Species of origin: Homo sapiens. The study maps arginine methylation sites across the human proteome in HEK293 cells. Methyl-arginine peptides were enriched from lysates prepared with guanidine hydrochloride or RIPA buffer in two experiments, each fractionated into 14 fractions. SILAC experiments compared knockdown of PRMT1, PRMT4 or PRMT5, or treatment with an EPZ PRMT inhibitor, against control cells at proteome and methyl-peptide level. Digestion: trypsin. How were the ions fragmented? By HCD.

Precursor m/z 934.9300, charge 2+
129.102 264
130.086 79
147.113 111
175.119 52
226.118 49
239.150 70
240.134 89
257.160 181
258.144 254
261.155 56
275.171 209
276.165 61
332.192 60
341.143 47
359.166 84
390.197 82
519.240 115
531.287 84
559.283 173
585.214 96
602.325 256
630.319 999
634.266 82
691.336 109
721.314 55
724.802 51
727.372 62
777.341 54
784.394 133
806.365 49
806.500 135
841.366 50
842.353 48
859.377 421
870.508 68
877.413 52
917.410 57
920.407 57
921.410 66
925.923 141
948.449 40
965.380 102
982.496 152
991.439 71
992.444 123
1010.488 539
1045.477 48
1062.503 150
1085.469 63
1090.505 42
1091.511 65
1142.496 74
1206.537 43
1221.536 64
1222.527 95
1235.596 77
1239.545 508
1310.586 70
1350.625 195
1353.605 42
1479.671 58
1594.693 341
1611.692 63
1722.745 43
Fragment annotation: y1 at 147.113, y2 at 275.171, y3 at 390.197, y4 at 519.240, y5 at 634.266, y7 at 859.377, y9 at 1085.469, y10 at 1142.496, y11 at 1239.545, y12 at 1310.586, b3 at 359.166, b5 at 559.283, b6 at 630.319, b7 at 727.372, b8 at 784.394, b10 at 1010.488, b12 at 1235.596, b13 at 1350.625, b14 at 1479.671, b15 at 1594.693, b16 at 1722.745, y1-H2O at 129.102, y1-NH3 at 130.086, y2-H2O at 257.160, y2-NH3 at 258.144, y7-H2O at 841.366, y7-NH3 at 842.353, y11-H2O at 1221.536, y11-NH3 at 1222.527, b11-NH3 at 1090.505, a5 at 531.287, a6 at 602.325, a10 at 982.496, precursor-H2O++ at 925.923, int. PQ at 226.118, int. PQD at 341.143, int. PQDED at 585.214
First choice: SRDSLAPGPEPQDEDQK (prob. 0.99)
PTMs: none
Monoisotopic mass: 1867.8548 Da
Explained intensity: 77%
Bonds covered: 11 of 16
Order not fixed by the main ion series: S1-D3, S4-L5, P9-E10, P11-Q12